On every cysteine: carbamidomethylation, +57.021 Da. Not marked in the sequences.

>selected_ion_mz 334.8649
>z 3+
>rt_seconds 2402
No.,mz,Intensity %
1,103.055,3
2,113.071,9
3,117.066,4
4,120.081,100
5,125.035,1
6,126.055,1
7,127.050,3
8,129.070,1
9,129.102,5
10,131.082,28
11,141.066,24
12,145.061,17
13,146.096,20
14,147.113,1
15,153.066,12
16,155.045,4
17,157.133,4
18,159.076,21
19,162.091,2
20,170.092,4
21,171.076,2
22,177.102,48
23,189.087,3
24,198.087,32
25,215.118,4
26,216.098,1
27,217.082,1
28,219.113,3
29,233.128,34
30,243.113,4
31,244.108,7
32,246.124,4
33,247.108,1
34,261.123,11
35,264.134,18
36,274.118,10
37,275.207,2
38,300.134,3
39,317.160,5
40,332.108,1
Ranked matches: none found
Precursor neutral mass: 1001.573 Da

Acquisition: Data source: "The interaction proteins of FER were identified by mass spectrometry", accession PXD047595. Species: Arabidopsis thaliana. The enzyme used for digestion was trypsin. Instrument: Q Exactive Plus; fragmentation: HCD.